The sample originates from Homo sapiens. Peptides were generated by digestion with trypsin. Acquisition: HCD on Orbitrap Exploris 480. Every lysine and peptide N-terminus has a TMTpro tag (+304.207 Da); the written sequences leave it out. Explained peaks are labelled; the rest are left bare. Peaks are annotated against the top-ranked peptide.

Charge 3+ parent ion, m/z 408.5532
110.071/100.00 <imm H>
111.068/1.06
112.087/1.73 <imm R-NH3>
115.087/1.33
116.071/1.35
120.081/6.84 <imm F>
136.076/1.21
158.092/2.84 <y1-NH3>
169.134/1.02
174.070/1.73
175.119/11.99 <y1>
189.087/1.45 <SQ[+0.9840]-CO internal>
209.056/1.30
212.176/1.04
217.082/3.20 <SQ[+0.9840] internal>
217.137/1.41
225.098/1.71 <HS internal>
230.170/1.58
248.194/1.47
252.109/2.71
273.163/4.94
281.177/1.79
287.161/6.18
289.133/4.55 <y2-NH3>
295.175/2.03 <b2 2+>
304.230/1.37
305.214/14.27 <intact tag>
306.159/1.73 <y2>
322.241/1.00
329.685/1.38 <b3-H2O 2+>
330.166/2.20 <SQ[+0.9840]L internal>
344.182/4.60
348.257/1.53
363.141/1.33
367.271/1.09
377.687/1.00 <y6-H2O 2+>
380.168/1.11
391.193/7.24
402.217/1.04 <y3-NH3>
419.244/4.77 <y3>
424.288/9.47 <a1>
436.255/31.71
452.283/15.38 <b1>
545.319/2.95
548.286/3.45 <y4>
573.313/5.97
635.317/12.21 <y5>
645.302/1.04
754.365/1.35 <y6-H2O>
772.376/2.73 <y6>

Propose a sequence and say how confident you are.
* FHSQ[+0.9840]LMR (prob. 0.99)

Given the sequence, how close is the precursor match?
Error in ppm: -6.2 (calculated m/z 408.5557).

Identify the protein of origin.
Signal recognition particle 9 kDa protein (SRP9, P49458), residues 65 to 71.